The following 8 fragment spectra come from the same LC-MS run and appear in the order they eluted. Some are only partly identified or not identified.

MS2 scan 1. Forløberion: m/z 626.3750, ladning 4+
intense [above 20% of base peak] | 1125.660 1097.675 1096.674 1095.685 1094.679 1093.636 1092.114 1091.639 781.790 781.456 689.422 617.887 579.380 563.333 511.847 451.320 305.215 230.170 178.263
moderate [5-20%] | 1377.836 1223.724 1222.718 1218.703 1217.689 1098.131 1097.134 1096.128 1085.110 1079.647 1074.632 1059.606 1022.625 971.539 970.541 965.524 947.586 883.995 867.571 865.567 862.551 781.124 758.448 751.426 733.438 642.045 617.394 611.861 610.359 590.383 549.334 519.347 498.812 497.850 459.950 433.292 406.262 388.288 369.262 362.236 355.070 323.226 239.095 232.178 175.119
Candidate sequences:
  (tmtpro)-K(tmtpro)GAMEPPK(tmtpro)GN(deam)QK(tmtpro) - fairly high, 95%
What each peak is: {"305.215": "whole tag", "369.262": "b1++", "433.292": "b3++", "451.320": "y1", "459.950": "y7+++", "498.812": "b4++", "563.333": "b5++", "579.380": "y2", "611.861": "b6++", "642.045": "b10+++", "689.422": "y7++", "751.426": "y4", "1125.660": "b5", "1222.718": "b6", "1377.836": "y7"}

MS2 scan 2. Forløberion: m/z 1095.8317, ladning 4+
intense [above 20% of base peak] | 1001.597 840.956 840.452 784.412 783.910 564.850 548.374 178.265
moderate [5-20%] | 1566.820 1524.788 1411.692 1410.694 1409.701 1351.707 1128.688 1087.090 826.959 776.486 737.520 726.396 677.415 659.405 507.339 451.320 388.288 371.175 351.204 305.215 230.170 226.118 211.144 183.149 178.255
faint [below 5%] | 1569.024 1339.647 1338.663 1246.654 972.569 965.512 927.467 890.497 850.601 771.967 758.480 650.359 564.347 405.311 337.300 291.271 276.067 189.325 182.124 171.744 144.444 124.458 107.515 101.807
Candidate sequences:
  (tmtpro)-K(tmtpro)LYDYC(cam)DIPLC(cam)ASASSFEC(cam)GK(tmtpro)PQVEPK(tmtpro) picked at isotope +1 - high, 99%
What each peak is: {"183.149": "internal IP-CO", "211.144": "internal IP", "226.118": "internal PQ", "276.067": "internal C(cam)D", "305.215": "whole tag", "371.175": "internal PLC(cam)", "451.320": "y1", "507.339": "b3++", "548.374": "y2", "564.850": "b4++", "650.359": "internal C(cam)GK(tmtpro)", "659.405": "y3-H2O", "677.415": "y3", "726.396": "b6++", "737.520": "b1", "758.480": "y4-H2O", "776.486": "y4", "783.910": "b7++", "784.412": "b7++ isotope", "840.452": "b8++", "840.956": "b8++ isotope", "850.601": "b2", "890.497": "y10++", "1001.597": "y6", "1128.688": "b4", "1566.820": "b7"}

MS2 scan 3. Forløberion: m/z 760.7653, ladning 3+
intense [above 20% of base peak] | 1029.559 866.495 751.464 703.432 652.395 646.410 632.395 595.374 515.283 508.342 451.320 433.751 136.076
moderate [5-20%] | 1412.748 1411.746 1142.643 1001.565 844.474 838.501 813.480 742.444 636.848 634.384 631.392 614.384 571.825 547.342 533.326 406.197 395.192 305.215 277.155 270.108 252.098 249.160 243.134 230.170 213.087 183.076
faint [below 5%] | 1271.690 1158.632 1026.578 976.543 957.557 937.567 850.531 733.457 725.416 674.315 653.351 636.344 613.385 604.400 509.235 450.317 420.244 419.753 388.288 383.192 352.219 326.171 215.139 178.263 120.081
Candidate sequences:
  (tmtpro)-ELVGYYIEASVVGSGK(tmtpro) picked at isotope +1 - high, 99%
What each peak is: {"136.076": "Imm-Y", "215.139": "internal IE-CO", "243.134": "internal IE", "249.160": "internal YI-CO", "277.155": "internal YI", "305.215": "whole tag", "406.197": "internal YIE", "451.320": "y1", "508.342": "y2", "547.342": "b2", "595.374": "y3", "634.384": "y4-H2O", "646.410": "b3", "652.395": "y4", "703.432": "b4", "733.457": "y5-H2O", "751.464": "y5", "838.501": "a5", "850.531": "y6", "866.495": "b5", "937.567": "y7", "1001.565": "a6", "1029.559": "b6", "1142.643": "b7", "1271.690": "b8", "1411.746": "b10-H2O", "1412.748": "b10-H2O isotope"}

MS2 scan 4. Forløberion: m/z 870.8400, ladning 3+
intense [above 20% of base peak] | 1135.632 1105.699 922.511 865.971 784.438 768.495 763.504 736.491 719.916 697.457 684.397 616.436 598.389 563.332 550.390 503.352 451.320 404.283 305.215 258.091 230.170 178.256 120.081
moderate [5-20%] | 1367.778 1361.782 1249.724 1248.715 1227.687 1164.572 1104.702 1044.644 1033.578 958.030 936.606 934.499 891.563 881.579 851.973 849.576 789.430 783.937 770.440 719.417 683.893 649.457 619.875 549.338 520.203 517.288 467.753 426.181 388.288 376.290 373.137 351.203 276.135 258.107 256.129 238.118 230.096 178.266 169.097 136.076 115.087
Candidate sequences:
  (tmtpro)-VVIFQEDIPC(cam)PASLSVVK(tmtpro) picked at isotope +1 - high, 99%
What each peak is: {"120.081": "Imm-F", "238.118": "internal PAS-H2O", "256.129": "internal PAS", "305.215": "whole tag", "373.137": "internal QED", "376.290": "a1", "404.283": "b1", "426.181": "internal PC(cam)PA", "451.320": "y1", "503.352": "b2", "520.203": "internal FQED", "550.390": "y2", "616.436": "b3", "649.457": "y3", "736.491": "y4", "763.504": "b4", "849.576": "y5", "891.563": "b5", "936.606": "y6", "1104.702": "y8", "1105.699": "y8 isotope", "1135.632": "b7", "1248.715": "b8", "1249.724": "b8 isotope", "1361.782": "y10"}

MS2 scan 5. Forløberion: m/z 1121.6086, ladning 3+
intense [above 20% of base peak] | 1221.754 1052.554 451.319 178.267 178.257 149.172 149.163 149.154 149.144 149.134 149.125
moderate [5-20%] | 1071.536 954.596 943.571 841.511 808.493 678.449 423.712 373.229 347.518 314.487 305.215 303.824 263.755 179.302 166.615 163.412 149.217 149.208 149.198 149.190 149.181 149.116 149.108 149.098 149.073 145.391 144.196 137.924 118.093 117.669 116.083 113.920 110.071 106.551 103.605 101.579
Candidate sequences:
  FDK(tmtpro)IEDMAM(ox)LTFLHEPAVLYNLK(tmtpro) - low, 40%
  FDK(tmtpro)IEDM(ox)AMLTFLHEPAVLYNLK(tmtpro) - low, 40%
  FDK(tmtpro)IEDMAMLTFLH(ox)EPAVLYNLK(tmtpro) - very low, 5%
Same sequence; the site is what is uncertain.
What each peak is, assuming the first: {"110.071": "Imm-H", "305.215": "whole tag", "451.319": "y1", "678.449": "y3", "808.493": "b4", "841.511": "y4", "954.596": "y5", "1052.554": "b6", "1071.536": "b15++", "1221.754": "y8"}

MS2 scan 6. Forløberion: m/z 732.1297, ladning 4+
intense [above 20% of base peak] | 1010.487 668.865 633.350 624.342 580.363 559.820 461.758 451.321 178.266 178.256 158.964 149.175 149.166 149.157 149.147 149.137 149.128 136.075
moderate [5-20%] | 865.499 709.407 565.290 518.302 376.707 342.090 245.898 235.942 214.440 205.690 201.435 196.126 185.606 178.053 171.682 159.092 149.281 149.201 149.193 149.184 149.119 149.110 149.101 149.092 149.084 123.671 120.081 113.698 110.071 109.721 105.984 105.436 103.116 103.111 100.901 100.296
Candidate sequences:
  (tmtpro)-HYFIGITEAVWDYASGTEEK(tmtpro) picked at isotope +1 - fairly high, 90%
What each peak is: {"110.071": "Imm-H", "120.081": "Imm-F", "136.075": "Imm-Y", "159.092": "Imm-W", "376.707": "b3++", "451.321": "y1", "461.758": "b5++", "518.302": "b6++", "559.820": "b7-H2O++", "580.363": "y2", "624.342": "b8-H2O++", "633.350": "b8++", "668.865": "b9++", "709.407": "y3", "865.499": "b4"}

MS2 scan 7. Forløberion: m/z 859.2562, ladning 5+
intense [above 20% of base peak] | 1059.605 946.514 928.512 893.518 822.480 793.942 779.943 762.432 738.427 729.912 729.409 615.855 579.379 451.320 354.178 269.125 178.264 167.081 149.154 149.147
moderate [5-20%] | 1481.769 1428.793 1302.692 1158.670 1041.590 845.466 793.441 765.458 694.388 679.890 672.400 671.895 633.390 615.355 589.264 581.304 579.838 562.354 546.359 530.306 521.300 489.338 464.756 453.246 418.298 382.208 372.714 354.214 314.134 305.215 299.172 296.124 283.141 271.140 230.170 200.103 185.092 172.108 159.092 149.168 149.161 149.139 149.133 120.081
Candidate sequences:
  (tmtpro)-LAGSEPSLVQAAPGQAVQLFC(cam)PGNIPSEFQAGWQK(tmtpro) picked at isotope +1 - medium, 70%
  (tmtpro)-LAGSEPSLVQAAPGQAVQLFC(cam)PGN(deam)IPSEFQAGWQK(tmtpro) - very low, 10%
Deamidation and a 13C precursor both add about 1 Da.
What each peak is, assuming the first: {"120.081": "Imm-F", "159.092": "Imm-W", "269.125": "internal PGN", "271.140": "internal QAA", "283.141": "internal PGQ", "296.124": "internal SEP-H2O", "299.172": "internal VQA", "305.215": "whole tag", "314.134": "internal SEP", "354.178": "internal APGQ", "382.208": "internal PGNI", "418.298": "b1", "451.320": "y1", "453.246": "internal PGQAV", "489.338": "b2", "546.359": "b3", "562.354": "y2-NH3", "579.379": "y2", "581.304": "internal PGQAVQ", "589.264": "internal PSEFQ", "633.390": "b4", "762.432": "b5", "765.458": "y3", "822.480": "y4", "893.518": "y5", "928.512": "b7-H2O", "946.514": "b7", "1041.590": "b8-H2O", "1059.605": "b8", "1158.670": "b9", "1428.793": "b12", "1481.769": "y10"}

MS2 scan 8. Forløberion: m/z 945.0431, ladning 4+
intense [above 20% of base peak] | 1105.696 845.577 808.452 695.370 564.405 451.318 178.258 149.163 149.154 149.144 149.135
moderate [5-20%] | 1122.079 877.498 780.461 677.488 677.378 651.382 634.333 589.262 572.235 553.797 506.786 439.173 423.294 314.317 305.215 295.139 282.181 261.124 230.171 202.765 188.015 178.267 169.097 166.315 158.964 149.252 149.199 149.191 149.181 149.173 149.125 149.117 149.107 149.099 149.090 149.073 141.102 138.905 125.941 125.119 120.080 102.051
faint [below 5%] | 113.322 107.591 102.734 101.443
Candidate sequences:
  (tmtpro)-NEFIPTNFEILSLEK(tmtpro)DATPYPALIK(tmtpro) picked at isotope +1 - fairly high, 90%
What each peak is: {"120.080": "Imm-F", "282.181": "internal PAL", "305.215": "whole tag", "423.294": "y5++", "451.318": "y1", "564.405": "y2", "589.262": "internal PTNFE", "677.378": "internal EK(tmtpro)D", "677.488": "y3", "695.370": "b3", "780.461": "a4", "808.452": "b4", "845.577": "y5", "1105.696": "y7"}

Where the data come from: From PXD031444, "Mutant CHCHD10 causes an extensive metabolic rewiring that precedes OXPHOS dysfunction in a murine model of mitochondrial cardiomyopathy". Sample: Mus musculus. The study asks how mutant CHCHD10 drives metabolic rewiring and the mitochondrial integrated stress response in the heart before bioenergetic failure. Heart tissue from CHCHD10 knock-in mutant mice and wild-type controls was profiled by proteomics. Conditions of this sample: material: heart. Proteins were subjected to digestion with trypsin. Instrument: Orbitrap Fusion Lumos; fragmentation: HCD.